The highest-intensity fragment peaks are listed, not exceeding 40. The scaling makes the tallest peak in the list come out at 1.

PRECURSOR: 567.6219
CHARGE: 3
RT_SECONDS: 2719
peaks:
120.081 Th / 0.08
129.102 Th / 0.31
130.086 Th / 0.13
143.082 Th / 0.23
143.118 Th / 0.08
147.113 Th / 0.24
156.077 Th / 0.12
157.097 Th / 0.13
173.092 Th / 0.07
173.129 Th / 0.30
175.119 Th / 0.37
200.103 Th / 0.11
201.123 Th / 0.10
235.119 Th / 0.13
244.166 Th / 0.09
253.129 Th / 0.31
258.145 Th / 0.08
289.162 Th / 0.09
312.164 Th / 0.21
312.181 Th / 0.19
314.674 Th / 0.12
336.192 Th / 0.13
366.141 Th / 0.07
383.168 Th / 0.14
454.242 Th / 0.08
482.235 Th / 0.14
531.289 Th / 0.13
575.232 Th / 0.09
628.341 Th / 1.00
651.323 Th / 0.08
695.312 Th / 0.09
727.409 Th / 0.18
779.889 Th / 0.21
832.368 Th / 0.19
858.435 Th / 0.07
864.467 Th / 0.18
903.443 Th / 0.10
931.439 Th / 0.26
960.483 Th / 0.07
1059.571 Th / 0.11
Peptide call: [Carbamyl]-VGSLDNAHHVPGGGNVK
P(correct): 0.99
Calculated monoisotopic mass: 1699.8390 Da | Error: +2.8 ppm | Explained intensity: 48% | Cleavages seen: 8 of 16 | Taxon: Homo sapiens | Measured neutral mass: 1699.844 Da
Fragment matches: y7 628.341, y1-H2O 129.102, y1 147.113, b1 143.082, y16^2 779.889, y8 727.409, y9 864.467, int(PGGGNV) 482.235, int(PGGGN) 383.168, y6 531.289, y1-NH3 130.086, y7^2 314.674, b2 200.103, int(GSL) 258.145, y13^2 651.323

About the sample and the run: The sample was obtained from Homo sapiens. Conditions of this sample: clinical group: histologically normal; time: fetal; material: brain; extract: basic reversed-phase peptide fractionation; method: basic reversed-phase fractionation, LTQ Orbitrap Elite; fraction: 16. Proteins were digested with trypsin. The peptide ions were fragmented by HCD.